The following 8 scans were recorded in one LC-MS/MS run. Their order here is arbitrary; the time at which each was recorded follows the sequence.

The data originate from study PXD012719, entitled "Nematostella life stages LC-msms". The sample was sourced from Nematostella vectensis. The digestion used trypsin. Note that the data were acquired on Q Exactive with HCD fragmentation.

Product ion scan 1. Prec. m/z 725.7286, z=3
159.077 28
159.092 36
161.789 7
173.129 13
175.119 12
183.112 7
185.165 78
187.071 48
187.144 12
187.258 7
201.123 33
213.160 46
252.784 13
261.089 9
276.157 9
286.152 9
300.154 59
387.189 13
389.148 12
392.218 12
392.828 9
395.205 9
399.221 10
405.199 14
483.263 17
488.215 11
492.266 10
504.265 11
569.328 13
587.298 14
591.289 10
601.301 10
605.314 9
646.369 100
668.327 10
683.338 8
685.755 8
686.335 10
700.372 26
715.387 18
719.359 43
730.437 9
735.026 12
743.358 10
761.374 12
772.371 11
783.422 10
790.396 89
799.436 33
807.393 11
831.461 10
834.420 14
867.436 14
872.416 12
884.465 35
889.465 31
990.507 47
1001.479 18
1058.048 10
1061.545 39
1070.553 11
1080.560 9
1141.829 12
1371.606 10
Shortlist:
1. LVMEQVVTTLATVANTVEEK - 0.90
Annotation: 173.129 (int. VT-CO), 183.112 (int. VT-H2O), 185.165 (a2), 201.123 (int. VT), 213.160 (b2), 261.089 (int. ME), 276.157 (y2), 387.189 (y3-H2O), 389.148 (int. MEQ), 405.199 (y3), 488.215 (int. VMEQ), 504.265 (y4), 587.298 (y5-H2O), 601.301 (b5), 605.314 (y5), 683.338 (b6-NH3), 700.372 (b6), 719.359 (y6), 790.396 (y7), 799.436 (b7), 889.465 (y8), 990.507 (y9), 1061.545 (y10)
RT (min): 151.8

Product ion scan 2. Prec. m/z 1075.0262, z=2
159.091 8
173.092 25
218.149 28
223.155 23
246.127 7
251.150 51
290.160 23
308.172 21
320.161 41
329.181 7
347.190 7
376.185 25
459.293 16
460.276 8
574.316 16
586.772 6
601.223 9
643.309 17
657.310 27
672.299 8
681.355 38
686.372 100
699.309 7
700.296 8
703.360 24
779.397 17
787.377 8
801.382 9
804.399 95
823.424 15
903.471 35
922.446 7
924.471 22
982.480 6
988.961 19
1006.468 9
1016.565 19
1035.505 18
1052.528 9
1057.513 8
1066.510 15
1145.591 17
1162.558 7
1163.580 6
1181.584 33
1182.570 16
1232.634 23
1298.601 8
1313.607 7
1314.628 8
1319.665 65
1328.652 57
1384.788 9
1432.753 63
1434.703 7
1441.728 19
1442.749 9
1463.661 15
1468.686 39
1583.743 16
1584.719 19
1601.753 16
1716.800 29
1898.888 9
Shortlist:
1. TAFLDC(cam)LFEQTHPELEAK - 0.90
Annotation: 173.092 (b2), 218.149 (y2), 320.161 (b3), 329.181 (y3-H2O), 347.190 (y3), 376.185 (int. FLD), 460.276 (y4), 686.372 (y6), 801.382 (y13 2+), 823.424 (y7), 924.471 (y8), 988.961 (y16 2+), 1035.505 (y9-NH3), 1052.528 (y9), 1066.510 (p-NH3 2+), 1163.580 (y10-H2O), 1181.584 (y10), 1328.652 (y11), 1441.728 (y12), 1463.661 (b12), 1583.743 (y13-H2O), 1584.719 (y13-NH3), 1601.753 (y13), 1716.800 (y14)
RT (min): 112.1

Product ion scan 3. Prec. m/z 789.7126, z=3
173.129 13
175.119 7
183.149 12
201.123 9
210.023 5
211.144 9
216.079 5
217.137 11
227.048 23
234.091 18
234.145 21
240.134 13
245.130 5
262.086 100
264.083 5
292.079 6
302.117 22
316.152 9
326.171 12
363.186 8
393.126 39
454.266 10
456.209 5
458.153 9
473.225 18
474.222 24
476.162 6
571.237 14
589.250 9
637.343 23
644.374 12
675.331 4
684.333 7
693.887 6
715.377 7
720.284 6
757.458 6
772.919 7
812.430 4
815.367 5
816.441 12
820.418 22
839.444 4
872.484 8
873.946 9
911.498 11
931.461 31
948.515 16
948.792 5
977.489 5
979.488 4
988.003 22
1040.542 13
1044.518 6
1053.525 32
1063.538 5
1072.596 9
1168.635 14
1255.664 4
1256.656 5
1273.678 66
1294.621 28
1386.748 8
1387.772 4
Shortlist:
1. TC(cam)MIDDSGTLPLDKPFNVEKS - 0.99
Annotation: 183.149 (int. LP-CO), 211.144 (int. LP), 217.137 (int. MI-CO), 234.091 (a2), 234.145 (y2), 245.130 (int. MI), 262.086 (b2), 264.083 (int. C(cam)M-CO), 292.079 (int. C(cam)M), 326.171 (int. PLD), 363.186 (y3), 393.126 (b3), 454.266 (int. PLDK), 637.343 (y11 2+), 693.887 (y12 2+), 715.377 (int. PFNVEK), 772.919 (y14 2+), 816.441 (y15 2+), 820.418 (y7), 873.946 (y16 2+), 931.461 (y17 2+), 948.515 (y8), 979.488 (y18-NH3 2+), 988.003 (y18 2+), 1044.518 (y19-H2O 2+), 1053.525 (y19 2+), 1063.538 (y9), 1255.664 (y11-H2O), 1256.656 (y11-NH3), 1273.678 (y11)
RT (min): 94.9

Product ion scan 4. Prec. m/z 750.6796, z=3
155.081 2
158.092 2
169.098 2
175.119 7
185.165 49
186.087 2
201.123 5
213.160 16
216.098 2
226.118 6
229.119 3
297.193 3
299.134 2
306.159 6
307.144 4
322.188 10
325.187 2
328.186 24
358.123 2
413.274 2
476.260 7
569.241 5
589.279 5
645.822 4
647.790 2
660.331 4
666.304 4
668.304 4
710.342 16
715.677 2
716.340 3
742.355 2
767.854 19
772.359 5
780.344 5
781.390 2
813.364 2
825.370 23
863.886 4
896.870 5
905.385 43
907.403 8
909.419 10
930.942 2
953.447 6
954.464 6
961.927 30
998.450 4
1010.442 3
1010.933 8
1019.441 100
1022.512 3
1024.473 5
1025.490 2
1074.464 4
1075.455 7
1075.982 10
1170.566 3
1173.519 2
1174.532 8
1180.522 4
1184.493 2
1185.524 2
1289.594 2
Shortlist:
1. VIDLC(cam)DDEINRGPSPC(cam)YAR - 0.99
Annotation: 155.081 (int. GP), 158.092 (y1-NH3), 175.119 (y1), 185.165 (a2), 201.123 (int. ID-CO), 213.160 (b2), 229.119 (int. ID), 328.186 (b3), 589.279 (y10 2+), 645.822 (y11 2+), 666.304 (y5), 710.342 (y12 2+), 767.854 (y13 2+), 825.370 (y14 2+), 896.870 (y15-NH3 2+), 905.385 (y15 2+), 907.403 (y8), 961.927 (y16 2+), 1010.442 (y17-H2O 2+), 1010.933 (y17-NH3 2+), 1019.441 (y17 2+), 1075.982 (y18 2+)
RT (min): 75.1

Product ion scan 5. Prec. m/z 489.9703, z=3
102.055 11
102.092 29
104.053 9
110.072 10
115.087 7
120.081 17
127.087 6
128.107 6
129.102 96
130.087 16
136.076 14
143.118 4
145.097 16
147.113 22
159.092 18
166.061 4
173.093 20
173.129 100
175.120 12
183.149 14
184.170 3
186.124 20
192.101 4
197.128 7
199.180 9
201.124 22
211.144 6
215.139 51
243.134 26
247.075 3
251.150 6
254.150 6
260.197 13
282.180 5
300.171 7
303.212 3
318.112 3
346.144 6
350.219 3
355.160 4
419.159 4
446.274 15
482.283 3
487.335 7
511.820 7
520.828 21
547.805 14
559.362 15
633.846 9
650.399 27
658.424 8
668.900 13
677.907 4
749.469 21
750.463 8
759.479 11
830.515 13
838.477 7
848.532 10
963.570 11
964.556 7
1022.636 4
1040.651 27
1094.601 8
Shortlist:
1. LEGKPLATVLWLK - 0.99
Annotation: 102.055 (immonium E), 129.102 (y1-H2O), 130.087 (y1-NH3), 147.113 (y1), 159.092 (immonium W), 215.139 (a2), 243.134 (b2), 254.150 (b5-H2O 2+), 260.197 (y2), 282.180 (int. PLA), 446.274 (y3), 511.820 (b10 2+), 520.828 (y9 2+), 559.362 (y4), 658.424 (y5), 668.900 (y12-H2O 2+), 677.907 (y12 2+), 759.479 (y6), 830.515 (y7), 1022.636 (b10), 1040.651 (y9)
RT (min): 93.4

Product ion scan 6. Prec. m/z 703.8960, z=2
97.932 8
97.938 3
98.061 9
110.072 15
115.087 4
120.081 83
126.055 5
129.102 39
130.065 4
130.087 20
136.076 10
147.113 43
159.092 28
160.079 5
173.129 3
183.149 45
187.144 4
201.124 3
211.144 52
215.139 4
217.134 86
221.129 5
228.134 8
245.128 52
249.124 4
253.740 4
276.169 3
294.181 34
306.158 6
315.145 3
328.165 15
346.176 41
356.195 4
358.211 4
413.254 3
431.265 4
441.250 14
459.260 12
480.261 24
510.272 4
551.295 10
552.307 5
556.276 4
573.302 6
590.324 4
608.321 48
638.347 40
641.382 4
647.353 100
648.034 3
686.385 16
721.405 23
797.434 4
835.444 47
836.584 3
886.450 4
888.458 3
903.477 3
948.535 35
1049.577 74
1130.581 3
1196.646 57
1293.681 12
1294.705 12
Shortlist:
1. IPFTLNIGAWFK - 0.99
Annotation: 120.081 (immonium F), 129.102 (y1-H2O), 130.087 (y1-NH3), 147.113 (y1), 159.092 (immonium W), 183.149 (a2), 187.144 (int. TL-CO), 211.144 (b2), 215.139 (int. TL), 217.134 (int. PF-CO), 221.129 (int. FT-CO), 228.134 (int. LN), 245.128 (int. PF), 249.124 (int. FT), 276.169 (y2-H2O), 294.181 (y2), 315.145 (int. GAW), 328.165 (int. PFT-H2O), 346.176 (int. PFT), 356.195 (int. NIGA), 358.211 (b3), 431.265 (a4), 441.250 (b4-H2O), 459.260 (b4), 480.261 (y3), 551.295 (y4), 573.302 (int. PFTLN), 608.321 (y5), 638.347 (y11-H2O 2+), 647.353 (y11 2+), 686.385 (b6), 721.405 (y6), 835.444 (y7), 948.535 (y8), 1049.577 (y9), 1196.646 (y10)
RT (min): 140.1

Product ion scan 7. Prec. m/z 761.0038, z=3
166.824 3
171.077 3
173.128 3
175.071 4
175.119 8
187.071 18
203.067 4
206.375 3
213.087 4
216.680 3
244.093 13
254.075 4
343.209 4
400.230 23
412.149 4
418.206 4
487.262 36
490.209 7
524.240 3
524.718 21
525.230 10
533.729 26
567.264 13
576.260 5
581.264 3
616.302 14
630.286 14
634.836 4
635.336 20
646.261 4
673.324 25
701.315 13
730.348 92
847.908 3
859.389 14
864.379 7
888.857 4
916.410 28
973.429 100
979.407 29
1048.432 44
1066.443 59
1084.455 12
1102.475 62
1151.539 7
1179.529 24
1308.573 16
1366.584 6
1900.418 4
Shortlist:
1. SSSRPDAYDSIEGGEGGESGPAR - 0.99
Annotation: 175.071 (b2), 175.119 (y1), 187.071 (int. DA), 203.067 (int. DS), 213.087 (int. PD), 244.093 (b3-H2O), 343.209 (y3), 400.230 (y4), 418.206 (b4), 487.262 (y5), 490.209 (b9 2+), 524.718 (b10-H2O 2+), 533.729 (b10 2+), 581.264 (b11-H2O 2+), 616.302 (y6), 630.286 (b6), 673.324 (y7), 701.315 (b7), 730.348 (y8), 859.389 (y9), 864.379 (b8), 888.857 (b18-H2O 2+), 916.410 (y10), 973.429 (y11), 979.407 (b9), 1048.432 (b10-H2O), 1066.443 (b10), 1084.455 (y12-H2O), 1102.475 (y12), 1151.539 (a11), 1179.529 (b11), 1308.573 (b12)
RT (min): 53.4

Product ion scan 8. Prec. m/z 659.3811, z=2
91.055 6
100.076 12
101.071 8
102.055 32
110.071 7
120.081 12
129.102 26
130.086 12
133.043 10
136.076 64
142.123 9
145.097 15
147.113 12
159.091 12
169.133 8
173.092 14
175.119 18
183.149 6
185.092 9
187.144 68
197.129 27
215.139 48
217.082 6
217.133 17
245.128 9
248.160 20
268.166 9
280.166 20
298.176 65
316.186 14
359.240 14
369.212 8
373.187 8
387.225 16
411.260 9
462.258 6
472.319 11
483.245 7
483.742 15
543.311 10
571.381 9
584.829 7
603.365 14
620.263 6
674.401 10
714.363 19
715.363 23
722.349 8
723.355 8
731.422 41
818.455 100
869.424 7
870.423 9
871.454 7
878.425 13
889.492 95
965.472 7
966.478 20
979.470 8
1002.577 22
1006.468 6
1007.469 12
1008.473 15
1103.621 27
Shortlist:
1. ITTLASGAMIALR - 0.99
Annotation: 175.119 (y1), 187.144 (a2), 197.129 (b2-H2O), 215.139 (b2), 298.176 (b3-H2O), 316.186 (b3), 359.240 (y3), 387.225 (int. TTLA), 411.260 (b4-H2O), 472.319 (y4), 543.311 (y11-H2O 2+), 603.365 (y5), 674.401 (y6), 731.422 (y7), 818.455 (y8), 889.492 (y9), 1002.577 (y10), 1103.621 (y11)
RT (min): 93.3